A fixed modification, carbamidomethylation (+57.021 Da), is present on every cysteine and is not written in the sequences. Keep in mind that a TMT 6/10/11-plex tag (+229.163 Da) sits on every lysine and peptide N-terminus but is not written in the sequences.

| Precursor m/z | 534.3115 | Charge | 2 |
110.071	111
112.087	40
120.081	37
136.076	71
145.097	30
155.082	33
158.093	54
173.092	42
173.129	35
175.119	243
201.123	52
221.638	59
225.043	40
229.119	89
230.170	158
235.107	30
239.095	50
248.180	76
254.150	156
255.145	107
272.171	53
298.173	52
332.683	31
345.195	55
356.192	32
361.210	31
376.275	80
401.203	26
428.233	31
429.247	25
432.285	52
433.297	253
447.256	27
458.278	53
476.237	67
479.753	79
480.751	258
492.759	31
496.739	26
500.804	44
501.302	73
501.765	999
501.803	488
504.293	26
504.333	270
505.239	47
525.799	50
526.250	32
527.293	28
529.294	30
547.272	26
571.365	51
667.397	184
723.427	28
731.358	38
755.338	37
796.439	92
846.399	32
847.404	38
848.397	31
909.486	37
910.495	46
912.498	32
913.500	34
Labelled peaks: {"175.12": "y1 +R", "723.43": "y6", "345.20": "b1 +D", "458.28": "b2 +I", "571.37": "b3 +L", "447.26": "b6(2+) +HGQ", "158.09": "y1-17", "525.80": "parent-17(2+)", "110.07": "imm. H", "112.09": "imm. R-17", "230.17": "tag ion"}
Interpretation: DILHGQR
How sure: high
Alternative assignments: none
Modifications: only the fixed ones
Molecular formula: C43[13C]4H79N14[15N]O13
Explained intensity: 16%
Bond coverage: 4 of 6
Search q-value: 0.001
From protein: PLP-dependent aminotransferase family protein (DQK91_17425, A0A6P1ZC54)
Protein's organism: Oceanidesulfovibrio marinus
Observed mass: 1066.608 Da

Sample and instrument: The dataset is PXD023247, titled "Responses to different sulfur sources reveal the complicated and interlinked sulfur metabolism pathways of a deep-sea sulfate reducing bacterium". organism=Oceanidesulfovibrio marinus. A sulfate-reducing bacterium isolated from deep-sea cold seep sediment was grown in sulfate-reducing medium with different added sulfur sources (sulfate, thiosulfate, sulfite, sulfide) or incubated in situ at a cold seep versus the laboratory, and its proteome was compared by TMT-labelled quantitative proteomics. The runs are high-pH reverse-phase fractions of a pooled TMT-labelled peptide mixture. Conditions of this sample: run type: fraction series; strain: CS1; material: cells. The protease used was trypsin. Fragmentation by HCD; spectra measured on Q Exactive Plus.